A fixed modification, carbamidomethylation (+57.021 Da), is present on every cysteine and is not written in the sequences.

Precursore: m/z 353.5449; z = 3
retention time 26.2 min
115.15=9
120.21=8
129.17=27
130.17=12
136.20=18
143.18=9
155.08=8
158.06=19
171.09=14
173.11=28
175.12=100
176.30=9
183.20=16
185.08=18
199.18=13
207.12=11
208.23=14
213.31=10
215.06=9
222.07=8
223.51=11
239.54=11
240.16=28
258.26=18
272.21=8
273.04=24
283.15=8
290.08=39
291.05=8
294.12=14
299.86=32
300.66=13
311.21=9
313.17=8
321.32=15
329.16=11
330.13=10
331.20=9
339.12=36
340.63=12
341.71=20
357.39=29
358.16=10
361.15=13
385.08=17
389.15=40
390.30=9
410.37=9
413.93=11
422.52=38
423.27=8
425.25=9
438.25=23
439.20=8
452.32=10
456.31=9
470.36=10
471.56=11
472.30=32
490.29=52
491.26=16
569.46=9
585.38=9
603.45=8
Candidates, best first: {"EKVVLTVDR": 0.99}
Monoisotopic mass: 1057.6132 Da
Bonds covered: 6 of 8
From protein: Beta-ketoacyl-[acyl-carrier-protein] synthase III (fabH, A0A1S1P7V4)
Residues: 272-280
Protein's organism: Methylorubrum extorquens
Assigned peaks: 175.12 = y1, 240.16 = b2-18, 258.26 = b2, 272.21 = y2-18, 290.08 = y2, 339.12 = b3-18, 389.15 = y3, 390.30 = y3 M+1, 456.31 = b4, 490.29 = y4, 491.26 = y4 M+1, 569.46 = b5, 603.45 = y5

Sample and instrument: The sample originates from Methylorubrum extorquens PA1. Sample conditions: strain: PA1; material: bacterial cells. Enzyme: trypsin. The instrument was Orbitrap Fusion, and the fragmentation method was HCD. Fragment m/z values are accurate only to about 0.5.